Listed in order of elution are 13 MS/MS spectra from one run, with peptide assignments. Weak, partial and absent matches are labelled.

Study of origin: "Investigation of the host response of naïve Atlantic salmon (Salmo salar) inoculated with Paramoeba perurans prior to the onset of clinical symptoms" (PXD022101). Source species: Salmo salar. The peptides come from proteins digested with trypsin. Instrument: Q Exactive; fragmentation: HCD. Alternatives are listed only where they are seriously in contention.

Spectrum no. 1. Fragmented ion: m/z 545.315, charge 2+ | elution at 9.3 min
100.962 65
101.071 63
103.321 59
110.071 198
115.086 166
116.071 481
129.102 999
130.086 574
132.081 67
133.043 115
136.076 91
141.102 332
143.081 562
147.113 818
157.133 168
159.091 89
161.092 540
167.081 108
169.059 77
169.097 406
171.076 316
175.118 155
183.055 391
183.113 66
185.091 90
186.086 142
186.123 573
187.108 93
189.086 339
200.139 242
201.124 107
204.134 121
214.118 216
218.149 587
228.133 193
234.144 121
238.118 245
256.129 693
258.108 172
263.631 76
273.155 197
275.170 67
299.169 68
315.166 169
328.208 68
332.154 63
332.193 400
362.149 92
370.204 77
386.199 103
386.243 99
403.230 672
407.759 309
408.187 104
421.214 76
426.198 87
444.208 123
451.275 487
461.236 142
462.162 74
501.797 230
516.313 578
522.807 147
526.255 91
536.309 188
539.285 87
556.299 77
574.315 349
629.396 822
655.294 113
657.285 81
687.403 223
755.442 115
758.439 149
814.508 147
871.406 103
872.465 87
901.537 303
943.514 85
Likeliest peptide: STSK(+57.02)IIANAK (good)
Fragment assignments: 129.102 [y1-H2O], 130.086 [y1-NH3], 147.113 [y1], 161.092 [a2], 171.076 [b2-H2O], 186.086 [int AN], 189.086 [b2], 200.139 [y2-H2O], 201.124 [y2-NH3], 218.149 [y2], 258.108 [b3-H2O], 273.155 [int SK(+57.02)], 299.169 [int IAN], 315.166 [y3-NH3], 332.193 [y3], 370.204 [int IANA], 386.199 [y4-NH3], 403.230 [y4], 407.759 [y7++], 444.208 [b4-NH3], 451.275 [y8++], 461.236 [b4], 501.797 [y9++], 516.313 [y5], 536.309 [prec-H2O++], 556.299 [b5-H2O], 574.315 [b5], 629.396 [y6], 687.403 [b6], 758.439 [b7], 814.508 [y7], 901.537 [y8], 943.514 [b9]

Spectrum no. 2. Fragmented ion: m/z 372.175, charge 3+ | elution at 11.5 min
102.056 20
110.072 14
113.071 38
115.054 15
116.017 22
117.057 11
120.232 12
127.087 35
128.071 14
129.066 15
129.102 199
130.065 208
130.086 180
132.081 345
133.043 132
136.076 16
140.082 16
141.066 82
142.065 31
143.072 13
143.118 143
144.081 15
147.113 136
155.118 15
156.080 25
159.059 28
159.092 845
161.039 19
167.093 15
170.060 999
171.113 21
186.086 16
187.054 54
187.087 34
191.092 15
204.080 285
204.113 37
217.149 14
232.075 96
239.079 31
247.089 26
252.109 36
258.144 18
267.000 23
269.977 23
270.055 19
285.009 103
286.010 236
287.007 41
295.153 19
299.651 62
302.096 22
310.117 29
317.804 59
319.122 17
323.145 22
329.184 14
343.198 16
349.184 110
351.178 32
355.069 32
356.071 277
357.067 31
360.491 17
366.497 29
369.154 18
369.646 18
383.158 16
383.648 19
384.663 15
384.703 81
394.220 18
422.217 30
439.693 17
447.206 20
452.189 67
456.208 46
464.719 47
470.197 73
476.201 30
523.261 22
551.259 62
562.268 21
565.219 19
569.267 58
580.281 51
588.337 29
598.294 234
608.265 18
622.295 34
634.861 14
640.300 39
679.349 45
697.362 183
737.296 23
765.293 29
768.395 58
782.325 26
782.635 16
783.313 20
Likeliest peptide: WC(+57.02)AVGH(+57.02)AEK (fair)
Fragment assignments: 102.056 [immonium E], 110.072 [immonium H], 129.102 [y1-H2O], 130.086 [y1-NH3], 133.043 [immonium C(cam)], 147.113 [y1], 159.092 [immonium W], 258.144 [y2-H2O], 299.651 [y5++], 319.122 [a2], 323.145 [int GH(+57.02)A], 329.184 [y3-H2O], 349.184 [y6++], 351.178 [int VGH(+57.02)], 366.497 [prec-NH3+++], 384.663 [b6++], 384.703 [y7++], 422.217 [int AVGH(+57.02)], 452.189 [int GH(+57.02)AE], 456.208 [y8-NH3++], 464.719 [y8++], 523.261 [y4-H2O], 580.281 [y5-H2O], 598.294 [y5], 679.349 [y6-H2O], 697.362 [y6], 768.395 [y7]

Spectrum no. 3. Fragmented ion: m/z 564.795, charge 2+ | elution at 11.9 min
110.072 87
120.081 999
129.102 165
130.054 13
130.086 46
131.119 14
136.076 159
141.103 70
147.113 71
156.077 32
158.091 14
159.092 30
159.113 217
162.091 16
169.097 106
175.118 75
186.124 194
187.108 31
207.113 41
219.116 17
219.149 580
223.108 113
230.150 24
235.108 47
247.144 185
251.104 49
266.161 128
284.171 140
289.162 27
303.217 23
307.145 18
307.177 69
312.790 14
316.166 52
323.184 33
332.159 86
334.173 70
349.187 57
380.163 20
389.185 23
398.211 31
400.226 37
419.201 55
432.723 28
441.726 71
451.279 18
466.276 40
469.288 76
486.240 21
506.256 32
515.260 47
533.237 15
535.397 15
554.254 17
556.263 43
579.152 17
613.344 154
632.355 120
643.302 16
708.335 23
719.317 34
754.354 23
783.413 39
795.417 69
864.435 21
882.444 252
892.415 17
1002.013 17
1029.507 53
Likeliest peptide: VFSYYK(+57.02)HK (fair)
Fragment assignments: 110.072 [immonium H], 120.081 [immonium F], 129.102 [y1-H2O], 130.086 [y1-NH3], 136.076 [immonium Y], 147.113 [y1], 207.113 [int FS-CO], 219.149 [a2], 223.108 [int SY-CO], 235.108 [int FS], 247.144 [b2], 251.104 [int SY], 266.161 [y2-H2O], 284.171 [y2], 316.166 [b3-H2O], 323.184 [int K(+57.02)H], 334.173 [b3], 349.187 [int YK(+57.02)], 398.211 [y5++], 432.723 [y6-H2O++], 441.726 [y6++], 451.279 [y3-H2O], 469.288 [y3], 506.256 [y7-H2O++], 515.260 [y7++], 632.355 [y4], 795.417 [y5], 864.435 [y6-H2O], 882.444 [y6], 1029.507 [y7]

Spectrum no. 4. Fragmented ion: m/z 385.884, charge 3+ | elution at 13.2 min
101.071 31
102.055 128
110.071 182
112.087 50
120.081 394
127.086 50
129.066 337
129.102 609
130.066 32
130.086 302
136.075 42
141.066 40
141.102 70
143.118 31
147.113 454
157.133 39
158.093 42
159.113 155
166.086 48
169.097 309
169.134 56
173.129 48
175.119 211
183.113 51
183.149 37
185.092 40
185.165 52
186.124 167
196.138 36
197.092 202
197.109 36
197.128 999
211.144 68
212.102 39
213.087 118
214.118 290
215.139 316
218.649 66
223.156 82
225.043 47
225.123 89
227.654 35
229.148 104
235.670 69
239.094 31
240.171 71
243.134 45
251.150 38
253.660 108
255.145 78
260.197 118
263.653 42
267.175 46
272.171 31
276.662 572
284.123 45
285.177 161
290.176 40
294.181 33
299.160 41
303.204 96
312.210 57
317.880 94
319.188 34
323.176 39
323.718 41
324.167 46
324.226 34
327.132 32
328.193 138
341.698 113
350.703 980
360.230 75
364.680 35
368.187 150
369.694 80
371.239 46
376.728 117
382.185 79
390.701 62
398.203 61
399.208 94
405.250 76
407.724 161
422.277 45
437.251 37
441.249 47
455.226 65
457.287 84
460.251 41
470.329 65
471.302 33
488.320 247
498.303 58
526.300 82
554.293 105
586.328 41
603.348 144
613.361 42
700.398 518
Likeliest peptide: EIVNPDK(+57.02)GVK (fair)
Fragment assignments: 102.055 [a1], 129.102 [y1-H2O], 130.086 [y1-NH3], 147.113 [y1], 215.139 [a2], 225.123 [b2-H2O], 243.134 [b2], 303.204 [y3], 327.132 [int NPD], 341.698 [y6-H2O++], 350.703 [y6++], 398.203 [int PDK(+57.02)], 399.208 [y7-NH3++], 407.724 [y7++], 455.226 [int PDK(+57.02)G], 488.320 [y4], 554.293 [int PDK(+57.02)GV], 603.348 [y5], 700.398 [y6]

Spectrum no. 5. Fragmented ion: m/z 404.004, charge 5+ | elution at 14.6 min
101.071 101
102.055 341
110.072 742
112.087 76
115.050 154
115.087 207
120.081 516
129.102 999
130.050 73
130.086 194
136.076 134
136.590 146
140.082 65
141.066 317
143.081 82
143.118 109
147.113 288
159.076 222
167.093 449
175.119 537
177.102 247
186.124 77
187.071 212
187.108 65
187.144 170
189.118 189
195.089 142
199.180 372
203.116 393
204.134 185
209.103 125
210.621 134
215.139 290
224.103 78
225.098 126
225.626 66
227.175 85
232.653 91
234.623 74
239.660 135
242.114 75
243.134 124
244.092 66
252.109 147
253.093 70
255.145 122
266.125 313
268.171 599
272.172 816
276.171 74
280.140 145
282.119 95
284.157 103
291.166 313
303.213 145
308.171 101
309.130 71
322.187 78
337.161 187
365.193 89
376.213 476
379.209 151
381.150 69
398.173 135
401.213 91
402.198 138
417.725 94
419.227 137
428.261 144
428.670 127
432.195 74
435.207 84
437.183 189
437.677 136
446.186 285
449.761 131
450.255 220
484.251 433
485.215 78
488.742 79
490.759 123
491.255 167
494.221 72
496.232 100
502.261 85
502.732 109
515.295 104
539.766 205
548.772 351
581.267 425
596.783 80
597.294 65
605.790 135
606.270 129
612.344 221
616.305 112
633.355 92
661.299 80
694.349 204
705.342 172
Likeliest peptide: AAH(+57.02)LLGGETDHSHTLQSGK (speculative); (+57.02)-AAHLLGGETDHSHTLQSGK (speculative)
The site of the modification is ambiguous.
Fragment assignments (best match): 101.071 [immonium Q], 102.055 [immonium E], 110.072 [immonium H], 115.087 [a2], 129.102 [y1-H2O], 130.086 [y1-NH3], 143.081 [b2], 147.113 [y1], 186.124 [y2-H2O], 187.108 [y2-NH3], 204.134 [y2], 225.626 [b4++], 291.166 [y3], 337.161 [b3], 401.213 [y4-H2O], 402.198 [y4-NH3], 419.227 [y4], 596.783 [y11-H2O++], 605.790 [y11++], 633.355 [y6]

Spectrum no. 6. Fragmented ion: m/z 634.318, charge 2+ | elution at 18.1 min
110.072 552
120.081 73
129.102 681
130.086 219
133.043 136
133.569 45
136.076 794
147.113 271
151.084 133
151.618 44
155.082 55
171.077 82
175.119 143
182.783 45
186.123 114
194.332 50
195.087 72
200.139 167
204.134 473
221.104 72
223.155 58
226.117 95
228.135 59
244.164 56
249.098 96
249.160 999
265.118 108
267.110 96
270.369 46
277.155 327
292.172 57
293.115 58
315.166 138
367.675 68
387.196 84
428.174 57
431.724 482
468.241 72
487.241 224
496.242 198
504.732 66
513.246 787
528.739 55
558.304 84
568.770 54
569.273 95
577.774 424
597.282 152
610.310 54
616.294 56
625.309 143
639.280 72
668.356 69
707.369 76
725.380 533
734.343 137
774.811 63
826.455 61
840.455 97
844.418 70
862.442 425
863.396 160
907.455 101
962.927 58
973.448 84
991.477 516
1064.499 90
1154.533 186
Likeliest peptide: IYEHGSIIEGK with a sodium ion in place of a proton (+21.982 Da) (unlocalised) (good)
Fragment assignments: 110.072 [immonium H], 129.102 [y1-H2O], 130.086 [y1-NH3], 136.076 [immonium Y], 147.113 [y1], 186.123 [y2-H2O], 195.087 [int HG], 204.134 [y2], 249.098 [int EH-H2O], 249.160 [a2], 265.118 [int YE-CO], 267.110 [int EH], 277.155 [b2], 293.115 [int YE], 431.724 [y8++], 468.241 [y4], 487.241 [y9-H2O++], 496.242 [y9++], 568.770 [y10-H2O++], 569.273 [y10-NH3++], 577.774 [y10++], 625.309 [prec-H2O++], 668.356 [y6], 707.369 [y7-H2O], 725.380 [y7], 844.418 [y8-H2O], 862.442 [y8], 991.477 [y9], 1064.499 [b9], 1154.533 [y10]

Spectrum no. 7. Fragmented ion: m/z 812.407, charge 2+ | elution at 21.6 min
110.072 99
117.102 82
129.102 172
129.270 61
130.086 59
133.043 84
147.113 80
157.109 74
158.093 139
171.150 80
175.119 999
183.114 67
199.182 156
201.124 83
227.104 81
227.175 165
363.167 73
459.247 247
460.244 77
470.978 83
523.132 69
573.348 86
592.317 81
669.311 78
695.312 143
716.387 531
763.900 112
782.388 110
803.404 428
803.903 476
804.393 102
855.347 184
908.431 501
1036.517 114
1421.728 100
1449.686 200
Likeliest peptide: none found

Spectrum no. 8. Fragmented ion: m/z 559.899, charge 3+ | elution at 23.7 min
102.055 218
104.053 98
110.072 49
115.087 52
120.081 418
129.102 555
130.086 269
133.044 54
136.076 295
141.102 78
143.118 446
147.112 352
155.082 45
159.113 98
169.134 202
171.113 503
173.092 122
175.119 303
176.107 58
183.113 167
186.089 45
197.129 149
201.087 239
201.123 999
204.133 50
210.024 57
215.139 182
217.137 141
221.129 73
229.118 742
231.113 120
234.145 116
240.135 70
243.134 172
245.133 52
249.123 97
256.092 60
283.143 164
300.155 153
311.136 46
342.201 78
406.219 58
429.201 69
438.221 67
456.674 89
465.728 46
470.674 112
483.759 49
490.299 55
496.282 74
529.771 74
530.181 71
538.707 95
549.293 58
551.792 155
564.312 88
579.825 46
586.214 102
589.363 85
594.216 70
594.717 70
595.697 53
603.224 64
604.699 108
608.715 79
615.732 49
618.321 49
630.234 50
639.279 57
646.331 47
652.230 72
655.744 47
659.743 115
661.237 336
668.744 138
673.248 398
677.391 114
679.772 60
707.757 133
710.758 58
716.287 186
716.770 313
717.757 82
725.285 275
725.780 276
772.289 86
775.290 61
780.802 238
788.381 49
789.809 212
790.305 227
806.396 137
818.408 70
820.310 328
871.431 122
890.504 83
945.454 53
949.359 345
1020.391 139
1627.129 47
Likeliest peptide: VELMENGEVC(+57.02)SSASK and a potassium ion in place of a proton (+37.956 Da), position not fixed by the fragments (good)
Fragment assignments: 102.055 [immonium E], 104.053 [immonium M], 129.102 [y1-H2O], 130.086 [y1-NH3], 133.044 [immonium C(cam)], 147.112 [y1], 201.123 [a2], 229.118 [b2], 234.145 [y2], 311.136 [y6-H2O++], 342.201 [b3], 538.707 [y10++], 594.216 [y11-H2O++], 594.717 [y11-NH3++], 603.224 [y11++], 639.279 [y6], 659.743 [y12-H2O++], 668.744 [y12++], 716.287 [y13-H2O++], 716.770 [y13-NH3++], 725.285 [y13++], 725.780 [y13++ iso1], 780.802 [y14-H2O++], 789.809 [y14++], 790.305 [y14++ iso1]

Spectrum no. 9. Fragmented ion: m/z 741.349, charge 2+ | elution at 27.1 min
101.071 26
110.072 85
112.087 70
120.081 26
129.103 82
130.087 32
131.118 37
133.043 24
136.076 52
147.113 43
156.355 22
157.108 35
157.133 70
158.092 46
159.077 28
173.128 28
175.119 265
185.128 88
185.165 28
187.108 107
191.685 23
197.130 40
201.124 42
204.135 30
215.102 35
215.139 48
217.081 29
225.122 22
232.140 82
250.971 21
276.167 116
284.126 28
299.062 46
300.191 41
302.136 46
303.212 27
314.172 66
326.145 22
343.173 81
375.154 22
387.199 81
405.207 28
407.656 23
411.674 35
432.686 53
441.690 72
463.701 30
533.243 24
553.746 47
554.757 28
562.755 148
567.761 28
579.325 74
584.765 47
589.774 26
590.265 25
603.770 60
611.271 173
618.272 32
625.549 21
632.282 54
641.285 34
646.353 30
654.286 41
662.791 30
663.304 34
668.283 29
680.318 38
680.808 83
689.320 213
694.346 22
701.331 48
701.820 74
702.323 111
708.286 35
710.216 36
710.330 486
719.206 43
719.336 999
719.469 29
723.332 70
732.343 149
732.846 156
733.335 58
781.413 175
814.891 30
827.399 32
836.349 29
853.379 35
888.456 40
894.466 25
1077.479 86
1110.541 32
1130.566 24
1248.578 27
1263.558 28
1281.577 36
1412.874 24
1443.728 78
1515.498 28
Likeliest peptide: IAELENQLQETR with a calcium ion in place of two protons (+37.947 Da) (unlocalised) (good)
Fragment assignments: 101.071 [immonium Q], 112.087 [immonium R-NH3], 157.108 [y1-H2O], 157.133 [a2], 158.092 [y1-NH3], 175.119 [y1], 185.128 [b2], 276.167 [y2], 314.172 [b3], 387.199 [y3-H2O], 405.207 [y3], 584.765 [y9++], 646.353 [y5], 708.286 [b6], 732.343 [prec-H2O++], 732.846 [prec-NH3++], 836.349 [b7], 888.456 [y7], 1077.479 [b9]

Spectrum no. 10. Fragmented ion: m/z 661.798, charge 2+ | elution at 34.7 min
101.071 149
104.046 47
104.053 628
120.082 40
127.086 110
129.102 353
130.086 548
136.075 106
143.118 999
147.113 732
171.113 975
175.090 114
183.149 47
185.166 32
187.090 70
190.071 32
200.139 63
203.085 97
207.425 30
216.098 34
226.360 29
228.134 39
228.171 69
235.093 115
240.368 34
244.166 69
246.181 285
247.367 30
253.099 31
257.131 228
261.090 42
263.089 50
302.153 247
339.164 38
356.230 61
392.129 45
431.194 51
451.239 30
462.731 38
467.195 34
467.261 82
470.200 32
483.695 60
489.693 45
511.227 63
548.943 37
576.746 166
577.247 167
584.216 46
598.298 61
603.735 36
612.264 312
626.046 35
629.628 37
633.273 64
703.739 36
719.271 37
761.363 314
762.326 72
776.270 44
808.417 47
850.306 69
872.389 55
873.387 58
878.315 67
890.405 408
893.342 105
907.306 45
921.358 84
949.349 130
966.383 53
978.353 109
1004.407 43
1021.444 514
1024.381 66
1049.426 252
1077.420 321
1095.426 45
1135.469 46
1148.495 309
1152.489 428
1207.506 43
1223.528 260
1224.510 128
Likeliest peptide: VAMMEYMAQVK, carrying a sodium ion in place of a proton (+21.982 Da) at an undetermined site (good)
Fragment assignments: 101.071 [immonium Q], 104.053 [immonium M], 129.102 [y1-H2O], 130.086 [y1-NH3], 136.075 [immonium Y], 143.118 [a2], 147.113 [y1], 171.113 [b2], 175.090 [int AM-CO], 200.139 [int QV-CO], 203.085 [int AM], 228.134 [int QV], 228.171 [y2-H2O], 235.093 [int MM-CO], 246.181 [y2], 263.089 [int MM], 302.153 [b3], 356.230 [y3-H2O], 511.227 [y8++], 576.746 [y9++], 577.247 [y9++ iso1], 584.216 [b5], 612.264 [y10++], 872.389 [y7-H2O], 873.387 [y7-NH3], 878.315 [b7], 890.405 [y7], 921.358 [a8], 949.349 [b8], 1004.407 [y8-NH3], 1021.444 [y8], 1049.426 [a9], 1077.420 [b9], 1135.469 [y9-NH3], 1152.489 [y9], 1223.528 [y10]

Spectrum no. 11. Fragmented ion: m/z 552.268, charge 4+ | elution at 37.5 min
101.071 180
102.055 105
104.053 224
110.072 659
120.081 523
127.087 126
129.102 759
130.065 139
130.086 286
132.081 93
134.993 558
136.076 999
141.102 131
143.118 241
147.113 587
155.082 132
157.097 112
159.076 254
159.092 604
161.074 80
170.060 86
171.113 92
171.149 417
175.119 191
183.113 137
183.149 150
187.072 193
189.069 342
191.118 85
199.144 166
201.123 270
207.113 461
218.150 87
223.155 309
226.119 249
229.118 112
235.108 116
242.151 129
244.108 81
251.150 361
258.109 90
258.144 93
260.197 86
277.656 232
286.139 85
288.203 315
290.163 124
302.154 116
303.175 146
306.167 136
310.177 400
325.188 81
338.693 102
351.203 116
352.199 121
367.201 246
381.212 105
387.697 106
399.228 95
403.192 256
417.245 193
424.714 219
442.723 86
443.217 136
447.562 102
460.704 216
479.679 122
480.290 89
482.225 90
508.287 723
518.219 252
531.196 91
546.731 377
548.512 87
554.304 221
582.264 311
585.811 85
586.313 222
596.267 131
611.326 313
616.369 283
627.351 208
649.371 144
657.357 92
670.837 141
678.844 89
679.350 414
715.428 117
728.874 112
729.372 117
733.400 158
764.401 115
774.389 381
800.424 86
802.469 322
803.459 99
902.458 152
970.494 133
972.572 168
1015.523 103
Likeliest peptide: VVVSGLPDDDGVIQYGHELR + a potassium ion in place of a proton (+37.956 Da) (site open) (good)
Fragment assignments: 101.071 [immonium Q], 102.055 [immonium E], 110.072 [immonium H], 136.076 [immonium Y], 171.149 [a2], 175.119 [y1], 199.144 [b2], 258.144 [int SGL], 277.656 [y4++], 288.203 [y2], 306.167 [y5++], 387.697 [y6++], 417.245 [y3], 442.723 [y7-H2O++], 443.217 [y7-NH3++], 554.304 [y4], 586.313 [y10++], 611.326 [y5], 774.389 [y6], 1015.523 [y8]

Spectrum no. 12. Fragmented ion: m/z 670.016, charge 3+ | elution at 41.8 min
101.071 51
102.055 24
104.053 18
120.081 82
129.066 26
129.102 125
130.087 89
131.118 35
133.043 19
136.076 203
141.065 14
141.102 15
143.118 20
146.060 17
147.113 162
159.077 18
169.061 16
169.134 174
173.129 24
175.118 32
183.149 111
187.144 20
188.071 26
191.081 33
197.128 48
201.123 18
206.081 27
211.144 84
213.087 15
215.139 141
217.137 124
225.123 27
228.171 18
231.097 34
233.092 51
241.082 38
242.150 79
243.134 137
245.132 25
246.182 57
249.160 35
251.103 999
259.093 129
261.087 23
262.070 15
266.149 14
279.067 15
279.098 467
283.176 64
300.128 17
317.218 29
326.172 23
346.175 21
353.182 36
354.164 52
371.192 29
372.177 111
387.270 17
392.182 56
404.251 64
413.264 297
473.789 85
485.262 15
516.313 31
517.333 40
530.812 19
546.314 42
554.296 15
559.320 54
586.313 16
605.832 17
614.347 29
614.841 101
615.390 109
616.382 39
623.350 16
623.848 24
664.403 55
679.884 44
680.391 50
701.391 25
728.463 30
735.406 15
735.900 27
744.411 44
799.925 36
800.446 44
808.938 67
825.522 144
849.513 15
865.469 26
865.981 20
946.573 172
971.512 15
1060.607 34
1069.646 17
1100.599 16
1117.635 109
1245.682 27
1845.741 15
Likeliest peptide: DYIEELQGNPK(+57.02)FLSAVK (good)
Fragment assignments: 101.071 [immonium Q], 102.055 [immonium E], 120.081 [immonium F], 129.102 [y1-H2O], 130.087 [y1-NH3], 136.076 [immonium Y], 141.065 [int SA-H2O], 147.113 [y1], 159.077 [int SA], 173.129 [int LS-CO], 201.123 [int LS], 215.139 [int IE-CO], 225.123 [int IE-H2O], 228.171 [y2-H2O], 231.097 [int EE-CO], 241.082 [int EE-H2O], 242.150 [int LQ], 243.134 [int IE], 246.182 [y2], 251.103 [a2], 259.093 [int EE], 261.087 [b2-H2O], 279.098 [b2], 283.176 [int PK(+57.02)], 300.128 [int QGN], 317.218 [y3], 353.182 [int ELQ-H2O], 354.164 [int IEE-H2O], 371.192 [int ELQ], 372.177 [int IEE], 392.182 [b3], 404.251 [y4], 473.789 [y8++], 485.262 [int IEEL], 517.333 [y5], 530.812 [y9++], 559.320 [y10++], 614.347 [y11-H2O++], 614.841 [y11-NH3++], 623.350 [y11++], 664.403 [y6], 679.884 [y12++], 680.391 [y12++ iso1], 735.406 [y13-H2O++], 735.900 [y13-NH3++], 744.411 [y13++], 799.925 [y14-H2O++], 808.938 [y14++], 849.513 [y7], 865.469 [y15++], 946.573 [y8], 1060.607 [y9], 1100.599 [y10-NH3], 1117.635 [y10], 1245.682 [y11]

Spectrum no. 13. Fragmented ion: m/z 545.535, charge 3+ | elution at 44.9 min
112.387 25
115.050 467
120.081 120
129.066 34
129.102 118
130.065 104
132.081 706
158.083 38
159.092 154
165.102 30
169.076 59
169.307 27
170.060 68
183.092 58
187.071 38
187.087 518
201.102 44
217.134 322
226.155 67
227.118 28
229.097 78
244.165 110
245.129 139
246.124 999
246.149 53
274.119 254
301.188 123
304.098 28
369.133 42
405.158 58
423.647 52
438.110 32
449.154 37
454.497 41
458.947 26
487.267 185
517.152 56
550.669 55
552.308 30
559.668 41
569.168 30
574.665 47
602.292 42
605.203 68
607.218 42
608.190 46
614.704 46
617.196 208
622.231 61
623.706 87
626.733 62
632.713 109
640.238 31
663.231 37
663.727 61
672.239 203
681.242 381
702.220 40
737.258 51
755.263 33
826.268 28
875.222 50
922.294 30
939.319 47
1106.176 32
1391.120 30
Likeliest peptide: SWPFC(+57.02)SDDDWGPK with a calcium ion in place of two protons (+37.947 Da); the site is not settled (good)
Fragment assignments: 120.081 [immonium F], 129.102 [y1-H2O], 159.092 [immonium W], 217.134 [int PF-CO], 226.155 [y2-H2O], 244.165 [y2], 245.129 [int PF], 246.124 [a2], 274.119 [b2], 301.188 [y3], 369.133 [y6-H2O++], 405.158 [int PFC(+57.02)], 454.497 [y11+++], 487.267 [y4], 550.669 [y9-NH3++], 602.292 [y5], 607.218 [int PFC(+57.02)SD], 623.706 [y10-H2O++], 632.713 [y10++], 672.239 [y11-H2O++], 681.242 [y11++], 737.258 [y6-H2O], 755.263 [y6], 939.319 [y8-H2O]